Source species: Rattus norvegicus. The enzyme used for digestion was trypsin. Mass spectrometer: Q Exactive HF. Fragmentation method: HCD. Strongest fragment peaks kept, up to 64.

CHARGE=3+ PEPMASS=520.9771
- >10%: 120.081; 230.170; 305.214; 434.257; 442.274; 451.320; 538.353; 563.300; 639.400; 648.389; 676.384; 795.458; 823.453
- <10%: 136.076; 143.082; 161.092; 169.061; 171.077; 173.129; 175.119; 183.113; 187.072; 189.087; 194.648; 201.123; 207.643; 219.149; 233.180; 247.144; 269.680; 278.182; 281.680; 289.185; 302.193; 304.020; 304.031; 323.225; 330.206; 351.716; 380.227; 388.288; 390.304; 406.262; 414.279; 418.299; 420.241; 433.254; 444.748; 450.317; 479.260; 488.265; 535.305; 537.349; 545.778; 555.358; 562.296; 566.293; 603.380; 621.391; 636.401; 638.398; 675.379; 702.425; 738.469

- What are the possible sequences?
  [TMTpro]-EELFVTSK[TMTpro]
Estimated confidence: 99%
Lower-ranked matches: nothing close

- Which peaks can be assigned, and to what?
  m/z 120.081: F immonium
m/z 161.092: int(TS-CO)
m/z 171.077: int(TS-H2O)
m/z 173.129: int(VT-CO)
m/z 183.113: int(VT-H2O)
m/z 189.087: int(TS)
m/z 201.123: int(VT)
m/z 219.149: int(FV-CO)
m/z 247.144: int(FV)
m/z 269.680: y2^2
m/z 305.214: whole tag
m/z 406.262: a1
m/z 434.257: b1
m/z 451.320: y1
m/z 535.305: a2
m/z 538.353: y2
m/z 563.300: b2
m/z 621.391: y3-H2O
m/z 639.400: y3
m/z 648.389: a3
m/z 676.384: b3
m/z 738.469: y4
m/z 795.458: a4
m/z 823.453: b4